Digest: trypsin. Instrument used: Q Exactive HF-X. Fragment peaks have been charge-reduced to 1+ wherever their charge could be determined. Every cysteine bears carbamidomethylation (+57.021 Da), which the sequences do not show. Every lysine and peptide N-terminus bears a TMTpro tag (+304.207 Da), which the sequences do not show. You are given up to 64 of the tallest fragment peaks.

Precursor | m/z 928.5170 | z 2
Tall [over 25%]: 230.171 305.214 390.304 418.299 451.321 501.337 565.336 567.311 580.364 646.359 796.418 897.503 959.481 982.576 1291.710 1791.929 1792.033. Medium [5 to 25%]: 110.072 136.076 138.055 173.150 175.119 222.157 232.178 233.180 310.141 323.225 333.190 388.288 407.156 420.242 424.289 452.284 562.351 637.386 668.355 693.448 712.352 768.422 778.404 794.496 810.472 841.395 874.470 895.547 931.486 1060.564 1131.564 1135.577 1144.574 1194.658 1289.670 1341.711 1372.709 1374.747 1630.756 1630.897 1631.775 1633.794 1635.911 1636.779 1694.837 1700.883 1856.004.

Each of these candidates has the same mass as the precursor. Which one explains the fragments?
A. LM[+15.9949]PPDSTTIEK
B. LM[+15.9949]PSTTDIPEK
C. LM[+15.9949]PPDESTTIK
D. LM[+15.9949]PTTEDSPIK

Answer A: LM[+15.9949]PPDSTTIEK. b and y ions matched to peaks: 12 for A, 7 for B, 8 for C and 6 for D.

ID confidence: 99%
Fragment ions: tag ion at 305.21, internal PPD at 310.14, a1 at 390.30, b1 at 418.30, y1 at 451.32, b2-CH4SO at 501.34, y2-H2O at 562.35, b2 at 565.34, y2 at 580.36, y9++ at 646.36, y3 at 693.45, y4 at 794.50, b5-CH4SO at 810.47, b5 at 874.47, y5 at 895.55, b6-CH4SO at 897.50, y6 at 982.58, y8 at 1194.66, y9 at 1291.71, y10-CH4SO at 1374.75